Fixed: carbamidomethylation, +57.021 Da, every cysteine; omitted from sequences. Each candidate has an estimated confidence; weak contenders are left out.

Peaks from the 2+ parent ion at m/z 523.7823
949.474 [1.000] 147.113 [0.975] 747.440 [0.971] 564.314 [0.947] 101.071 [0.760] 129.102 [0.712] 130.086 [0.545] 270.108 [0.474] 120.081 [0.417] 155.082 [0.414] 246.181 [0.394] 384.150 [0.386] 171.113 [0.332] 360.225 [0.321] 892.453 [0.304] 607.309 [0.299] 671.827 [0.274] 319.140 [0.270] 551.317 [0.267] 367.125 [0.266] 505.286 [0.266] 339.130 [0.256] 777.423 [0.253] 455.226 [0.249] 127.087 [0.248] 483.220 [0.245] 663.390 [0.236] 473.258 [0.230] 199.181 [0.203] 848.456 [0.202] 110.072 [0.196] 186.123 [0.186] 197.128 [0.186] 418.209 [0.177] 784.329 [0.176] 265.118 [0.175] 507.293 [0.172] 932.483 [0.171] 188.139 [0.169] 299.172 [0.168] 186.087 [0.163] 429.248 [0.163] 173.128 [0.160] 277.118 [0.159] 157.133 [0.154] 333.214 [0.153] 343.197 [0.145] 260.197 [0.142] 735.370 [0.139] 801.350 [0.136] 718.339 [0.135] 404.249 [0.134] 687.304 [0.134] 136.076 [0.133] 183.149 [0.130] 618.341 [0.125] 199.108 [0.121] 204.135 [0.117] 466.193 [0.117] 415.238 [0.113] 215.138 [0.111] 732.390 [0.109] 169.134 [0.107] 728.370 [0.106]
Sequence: TPLQLTMDK
Confidence in the match: 99%
Mods: none
Elemental formula: C45H79N11O15S
Theoretical neutral mass: 1045.5478 Da
Intensity explained: 25%
Cleavages seen: 5 of 8
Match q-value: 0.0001
Measured neutral mass: 1045.550 Da
Residues the ladder does not order: L5-D8
Peak assignments:
mz,ion
147.113,y1
101.071,imm Q
129.102,y1-H2O
130.086,y1-NH3
171.113,a2
607.309,y5
473.258,y8++
848.456,y7
735.370,y6
718.339,y6-NH3
199.108,b2

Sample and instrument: The proteins underwent trypsin digestion. The spectra were recorded with HCD fragmentation.